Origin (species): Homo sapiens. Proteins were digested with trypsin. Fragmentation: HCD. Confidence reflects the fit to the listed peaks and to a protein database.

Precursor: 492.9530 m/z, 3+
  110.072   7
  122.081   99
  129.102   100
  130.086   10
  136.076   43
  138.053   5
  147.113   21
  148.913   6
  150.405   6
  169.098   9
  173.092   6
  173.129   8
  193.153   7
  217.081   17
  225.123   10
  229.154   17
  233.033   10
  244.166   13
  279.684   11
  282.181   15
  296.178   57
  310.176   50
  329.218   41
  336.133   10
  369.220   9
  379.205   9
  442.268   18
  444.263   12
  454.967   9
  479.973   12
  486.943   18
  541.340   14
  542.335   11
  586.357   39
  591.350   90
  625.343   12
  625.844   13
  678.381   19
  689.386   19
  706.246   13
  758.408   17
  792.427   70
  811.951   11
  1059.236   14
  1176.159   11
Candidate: VKKETVNSPAIYK - 99%
Precursor mass error: +1.6 ppm; Explained intensity: 57%; Backbone bonds with an ion: 8 of 12; Protein match: Probable U3 small nucleolar RNA-associated protein 11 (UTP11, Q9Y3A2); Protein positions: 234-246; Taxon: Homo sapiens
Identified fragments: 147.113 y1, 310.176 y2, 591.350 y5, 296.178 y5^2+, 678.381 y6, 792.427 y7, 625.343 y11^2+, 689.386 y12^2+, 586.357 b5, 129.102 y1-H2O, 130.086 y1-NH3, 486.943 precursor-H2O^3+, 169.098 PA internal, 282.181 PAI internal, 136.076 imm. Y, 625.844 y11^2+ isotope